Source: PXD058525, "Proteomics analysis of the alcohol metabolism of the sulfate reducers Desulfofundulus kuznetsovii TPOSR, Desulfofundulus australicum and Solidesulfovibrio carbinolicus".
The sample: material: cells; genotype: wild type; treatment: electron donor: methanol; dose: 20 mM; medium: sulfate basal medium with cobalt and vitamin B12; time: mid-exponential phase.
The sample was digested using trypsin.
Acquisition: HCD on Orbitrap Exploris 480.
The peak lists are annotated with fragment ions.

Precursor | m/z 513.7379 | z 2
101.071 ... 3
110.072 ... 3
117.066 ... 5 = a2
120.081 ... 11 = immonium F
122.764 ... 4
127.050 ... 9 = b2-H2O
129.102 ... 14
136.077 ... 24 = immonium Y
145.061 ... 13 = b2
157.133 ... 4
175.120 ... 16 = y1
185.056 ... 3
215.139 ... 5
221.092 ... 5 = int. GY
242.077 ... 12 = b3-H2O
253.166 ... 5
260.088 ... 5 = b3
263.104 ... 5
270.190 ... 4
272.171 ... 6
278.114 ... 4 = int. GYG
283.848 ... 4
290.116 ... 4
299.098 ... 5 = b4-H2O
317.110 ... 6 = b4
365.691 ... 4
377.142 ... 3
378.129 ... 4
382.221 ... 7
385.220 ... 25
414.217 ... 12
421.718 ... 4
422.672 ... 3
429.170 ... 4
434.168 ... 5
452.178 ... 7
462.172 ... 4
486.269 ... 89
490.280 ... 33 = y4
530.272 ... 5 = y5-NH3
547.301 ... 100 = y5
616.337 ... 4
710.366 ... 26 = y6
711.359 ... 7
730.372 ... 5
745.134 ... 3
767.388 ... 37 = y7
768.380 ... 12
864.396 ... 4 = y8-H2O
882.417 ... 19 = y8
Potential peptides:
1. GSDGYGPAFR: high
PTMs: none | Theoretical neutral mass: 1025.4567 Da | Mass error: +4.5 ppm | Share of listed intensity explained: 56% | Bond coverage: 6 of 9 | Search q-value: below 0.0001 | Protein: S9 family peptidase (C3Y92_10725, A0A4P6HRK9) | Residues whose order the peaks leave open: G1-S2, P7-F9